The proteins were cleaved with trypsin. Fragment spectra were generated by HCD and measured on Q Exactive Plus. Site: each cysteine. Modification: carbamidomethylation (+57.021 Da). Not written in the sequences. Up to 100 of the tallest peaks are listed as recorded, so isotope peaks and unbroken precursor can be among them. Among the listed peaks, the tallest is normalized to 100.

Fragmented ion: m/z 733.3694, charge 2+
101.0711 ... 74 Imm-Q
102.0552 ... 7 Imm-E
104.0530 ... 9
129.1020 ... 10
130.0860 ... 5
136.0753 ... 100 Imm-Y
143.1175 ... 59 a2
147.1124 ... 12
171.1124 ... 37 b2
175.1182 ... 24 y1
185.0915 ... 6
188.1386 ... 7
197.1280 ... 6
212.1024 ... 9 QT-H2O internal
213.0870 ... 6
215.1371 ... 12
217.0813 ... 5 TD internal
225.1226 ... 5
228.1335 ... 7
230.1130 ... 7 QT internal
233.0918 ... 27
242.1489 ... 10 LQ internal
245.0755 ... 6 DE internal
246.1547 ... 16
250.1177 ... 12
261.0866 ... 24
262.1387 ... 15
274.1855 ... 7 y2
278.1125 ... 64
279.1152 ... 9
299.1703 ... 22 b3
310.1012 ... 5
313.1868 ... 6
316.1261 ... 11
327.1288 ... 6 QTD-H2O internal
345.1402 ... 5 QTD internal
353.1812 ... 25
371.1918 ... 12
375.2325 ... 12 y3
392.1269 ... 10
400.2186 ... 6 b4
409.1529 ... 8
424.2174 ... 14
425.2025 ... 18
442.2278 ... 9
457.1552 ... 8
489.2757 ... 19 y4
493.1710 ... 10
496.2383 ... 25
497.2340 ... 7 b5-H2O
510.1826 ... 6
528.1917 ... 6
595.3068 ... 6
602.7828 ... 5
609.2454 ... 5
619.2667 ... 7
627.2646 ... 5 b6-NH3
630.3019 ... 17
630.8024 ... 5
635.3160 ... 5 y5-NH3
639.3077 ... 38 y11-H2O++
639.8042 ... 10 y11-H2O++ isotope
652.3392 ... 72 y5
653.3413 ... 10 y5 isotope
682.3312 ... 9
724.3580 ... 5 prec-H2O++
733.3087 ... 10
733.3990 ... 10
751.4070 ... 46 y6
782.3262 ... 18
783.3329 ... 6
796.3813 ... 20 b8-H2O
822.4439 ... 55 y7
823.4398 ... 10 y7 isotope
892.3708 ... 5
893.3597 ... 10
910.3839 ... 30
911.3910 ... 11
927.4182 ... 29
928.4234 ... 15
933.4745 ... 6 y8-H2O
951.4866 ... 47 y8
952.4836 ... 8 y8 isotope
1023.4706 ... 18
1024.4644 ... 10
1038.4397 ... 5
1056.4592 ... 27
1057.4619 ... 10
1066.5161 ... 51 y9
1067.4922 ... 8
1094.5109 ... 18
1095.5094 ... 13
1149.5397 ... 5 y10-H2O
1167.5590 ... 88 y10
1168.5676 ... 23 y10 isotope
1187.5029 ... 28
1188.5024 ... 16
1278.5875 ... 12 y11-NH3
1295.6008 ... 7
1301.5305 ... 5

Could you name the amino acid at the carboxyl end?
Arginine, R.

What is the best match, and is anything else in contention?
{"GLQTDEAVYNTVR": "secure, 99%"}
Likely also present: YNMEMNSVAYDK/2 at m/z 732.81, with 147.1124 [y1], 262.1387 [y2], 278.1125 [b2], 409.1529 [b3], 425.2025 [y3], 496.2383 [y4], 595.3068 [y5], 927.4182 [y8], 1056.4592 [y9], 1187.5029 [y10]